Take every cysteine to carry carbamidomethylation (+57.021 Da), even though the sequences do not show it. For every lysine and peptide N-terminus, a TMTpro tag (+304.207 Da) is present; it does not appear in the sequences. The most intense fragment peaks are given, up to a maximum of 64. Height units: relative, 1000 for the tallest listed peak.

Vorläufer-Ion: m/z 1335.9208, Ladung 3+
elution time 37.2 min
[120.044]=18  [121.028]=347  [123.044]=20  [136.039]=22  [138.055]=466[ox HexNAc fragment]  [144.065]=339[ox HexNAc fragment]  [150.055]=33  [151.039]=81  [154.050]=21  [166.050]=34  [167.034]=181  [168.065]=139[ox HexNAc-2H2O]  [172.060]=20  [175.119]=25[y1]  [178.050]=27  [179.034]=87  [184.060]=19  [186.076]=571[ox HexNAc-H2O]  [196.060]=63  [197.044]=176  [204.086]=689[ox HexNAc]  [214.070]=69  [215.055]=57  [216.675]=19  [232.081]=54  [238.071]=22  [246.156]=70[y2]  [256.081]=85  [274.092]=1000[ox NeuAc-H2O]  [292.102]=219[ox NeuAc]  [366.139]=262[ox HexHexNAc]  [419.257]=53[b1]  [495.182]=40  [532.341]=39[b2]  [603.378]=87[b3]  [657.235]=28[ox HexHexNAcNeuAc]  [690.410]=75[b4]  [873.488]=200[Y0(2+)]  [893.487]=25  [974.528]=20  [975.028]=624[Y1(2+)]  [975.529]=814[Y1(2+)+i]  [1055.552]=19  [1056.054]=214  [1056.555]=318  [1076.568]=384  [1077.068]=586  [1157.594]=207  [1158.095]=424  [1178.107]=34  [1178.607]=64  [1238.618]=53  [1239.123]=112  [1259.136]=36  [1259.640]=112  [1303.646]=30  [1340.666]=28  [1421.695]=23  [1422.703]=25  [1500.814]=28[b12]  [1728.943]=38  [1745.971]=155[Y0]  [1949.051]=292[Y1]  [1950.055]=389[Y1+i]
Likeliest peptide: NLASPSPSTLVEAR with O-linked sugar of composition HexNAc3Hex3NeuAc4 (+2259.778 Da) (unlocalised)
P(correct): 90%
Measured neutral mass: 4004.741 Da

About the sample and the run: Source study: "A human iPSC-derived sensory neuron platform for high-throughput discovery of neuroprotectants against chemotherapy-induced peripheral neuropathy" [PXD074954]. The biological source of the sample is Homo sapiens. Sample conditions: run type: fraction series; extract: Fe-NTA phosphopeptide enrichment; fraction: 7. Proteins were digested with trypsin. How were the spectra acquired? On Orbitrap Ascend, using HCD.